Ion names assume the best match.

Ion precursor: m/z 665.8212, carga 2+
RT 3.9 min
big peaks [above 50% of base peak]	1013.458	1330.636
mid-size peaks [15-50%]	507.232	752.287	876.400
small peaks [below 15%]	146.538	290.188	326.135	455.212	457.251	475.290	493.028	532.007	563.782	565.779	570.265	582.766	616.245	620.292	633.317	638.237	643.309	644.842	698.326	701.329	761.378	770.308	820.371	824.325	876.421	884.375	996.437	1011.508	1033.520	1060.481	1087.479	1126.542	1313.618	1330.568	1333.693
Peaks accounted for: 633.317: y6, 761.378: y7, 876.400: y8, 1013.458: y9, 507.232: y9²⁺, 1126.542: y10, 563.782: y10²⁺, 570.265: b4, 698.326: b5, 1087.479: b9, 996.437: y9-NH3, 290.188: a2, 1330.636: precursor
First choice: [+57.0215]-FIHDQTSSNPK [more likely than not]

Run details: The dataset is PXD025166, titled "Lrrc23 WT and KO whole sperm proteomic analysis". Sample from Mus musculus. Digest: trypsin. The mass spectrometer was timsTOF Pro.